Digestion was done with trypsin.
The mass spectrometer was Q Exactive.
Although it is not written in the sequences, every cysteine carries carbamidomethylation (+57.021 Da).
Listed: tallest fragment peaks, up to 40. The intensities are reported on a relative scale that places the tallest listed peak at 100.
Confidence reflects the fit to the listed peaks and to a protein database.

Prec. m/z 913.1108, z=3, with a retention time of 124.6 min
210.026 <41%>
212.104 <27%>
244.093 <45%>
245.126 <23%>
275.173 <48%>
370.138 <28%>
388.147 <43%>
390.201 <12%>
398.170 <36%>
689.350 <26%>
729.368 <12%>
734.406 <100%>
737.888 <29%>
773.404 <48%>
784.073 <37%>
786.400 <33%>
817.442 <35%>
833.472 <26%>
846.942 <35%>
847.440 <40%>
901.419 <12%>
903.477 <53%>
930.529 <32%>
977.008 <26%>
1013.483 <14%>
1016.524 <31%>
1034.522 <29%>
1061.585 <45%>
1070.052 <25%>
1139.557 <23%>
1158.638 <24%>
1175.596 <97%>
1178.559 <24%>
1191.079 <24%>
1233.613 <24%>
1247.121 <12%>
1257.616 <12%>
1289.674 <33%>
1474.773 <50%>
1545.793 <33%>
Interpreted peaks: 212.10 is internal PN; 244.09 is internal GAD; 275.17 is y3; 370.14 is b5-H2O; 388.15 is b5; 390.20 is y4; 398.17 is internal ADPN; 689.35 is y7; 729.37 is y14-NH3 2+; 737.89 is y14 2+; 773.40 is y15 2+; 817.44 is y8; 846.94 is y16 2+; 847.44 is y16 2+ isotope; 903.48 is y17 2+; 930.53 is y9; 977.01 is y18 2+; 1034.52 is y19 2+; 1070.05 is y20 2+; 1158.64 is y11; 1175.60 is y22 2+; 1289.67 is y12; 1474.77 is y14; 1545.79 is y15
Peptide call: GSGADPNADFLFAGQMEVLKEAVDAGK
Match confidence: 0.99
Chemical formula: C119H185N31O41S; Monoisotopic mass: 2736.3065 Da; Share of listed intensity explained: 64%; Bond coverage: 15 of 26; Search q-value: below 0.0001; Residues the ladder does not order: G1-D5, P6-N7, G14-Q15, E17-V18, E21-V23, A25-K27